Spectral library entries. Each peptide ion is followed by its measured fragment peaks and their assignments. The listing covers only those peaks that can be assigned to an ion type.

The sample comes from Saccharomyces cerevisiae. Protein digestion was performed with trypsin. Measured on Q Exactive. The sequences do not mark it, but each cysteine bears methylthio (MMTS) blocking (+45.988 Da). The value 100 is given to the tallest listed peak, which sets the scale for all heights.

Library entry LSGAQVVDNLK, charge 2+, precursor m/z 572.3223
101.07 | 29.6 "Imm-Q"; 201.12 | 51.3 "b2"
240.13 | 36.3 "b3-H2O"; 258.14 | 22.6 "b3"
374.24 | 22.1 "y3"; 489.27 | 44.3 "y4"
588.34 | 84.1 "y5"; 687.40 | 92.3 "y6"
815.46 | 44.1 "y7"; 886.50 | 19.1 "y8"
943.52 | 100.0 "y9"; 1030.55 | 83.1 "y10"
Chance of being right: 0.99